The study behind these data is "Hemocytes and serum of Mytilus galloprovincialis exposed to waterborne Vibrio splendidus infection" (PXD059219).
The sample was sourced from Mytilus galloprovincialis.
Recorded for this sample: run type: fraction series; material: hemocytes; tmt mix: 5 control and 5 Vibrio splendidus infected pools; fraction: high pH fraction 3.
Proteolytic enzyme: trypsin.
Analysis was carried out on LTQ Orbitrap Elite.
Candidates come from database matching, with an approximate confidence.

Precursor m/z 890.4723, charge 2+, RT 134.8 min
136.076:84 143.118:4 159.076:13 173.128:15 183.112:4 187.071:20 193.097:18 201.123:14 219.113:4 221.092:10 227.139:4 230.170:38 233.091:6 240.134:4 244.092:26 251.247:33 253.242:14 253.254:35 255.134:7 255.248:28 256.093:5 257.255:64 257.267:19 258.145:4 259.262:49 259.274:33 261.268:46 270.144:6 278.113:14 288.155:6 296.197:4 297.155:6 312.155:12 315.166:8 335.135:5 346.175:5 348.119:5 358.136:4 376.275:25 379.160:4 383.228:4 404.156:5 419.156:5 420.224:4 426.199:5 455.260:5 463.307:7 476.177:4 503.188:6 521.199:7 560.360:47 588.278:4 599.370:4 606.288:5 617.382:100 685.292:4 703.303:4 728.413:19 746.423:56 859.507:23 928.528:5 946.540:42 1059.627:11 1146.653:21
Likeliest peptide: DAGYGGLSLSIEGPSK(+229.16) (99%)
Formula: C75[13C]4H127N18[15N]O27
Calculated mass: 1778.9253 Da
Precursor error: +2.6 ppm
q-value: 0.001
Species: Mytilus galloprovincialis
Annotated peaks:
136.076 84 Imm-Y
143.118 4 unassigned
159.076 13 a2
173.128 15 int. LS-CO
183.112 4 int. LS-H2O
187.071 20 b2
193.097 18 int. GY-CO
201.123 14 int. LS
219.113 4 unassigned
221.092 10 int. GY
227.139 4 unassigned
230.170 38 whole tag
233.091 6 unassigned
240.134 4 int. GLS-H2O
244.092 26 b3
251.247 33 unassigned
253.242 14 unassigned
253.254 35 unassigned
255.134 7 unassigned
255.248 28 unassigned
256.093 5 unassigned
257.255 64 unassigned
257.267 19 unassigned
258.145 4 int. GLS
259.262 49 unassigned
259.274 33 unassigned
261.268 46 unassigned
270.144 6 int. SLS-H2O
278.113 14 int. GYG
288.155 6 int. SLS
296.197 4 unassigned
297.155 6 unassigned
312.155 12 unassigned
315.166 8 int. GGLS
335.135 5 int. GYGG
346.175 5 unassigned
348.119 5 unassigned
358.136 4 unassigned
376.275 25 y1
379.160 4 unassigned
383.228 4 unassigned
404.156 5 unassigned
419.156 5 unassigned
420.224 4 unassigned
426.199 5 unassigned
455.260 5 unassigned
463.307 7 y2
476.177 4 unassigned
503.188 6 b6-H2O
521.199 7 b6
560.360 47 y3
588.278 4 unassigned
599.370 4 y4-H2O
606.288 5 unassigned
617.382 100 y4
685.292 4 unassigned
703.303 4 b8-H2O
728.413 19 y5-H2O
746.423 56 y5
859.507 23 y6
928.528 5 y7-H2O
946.540 42 y7
1059.627 11 y8
1146.653 21 y9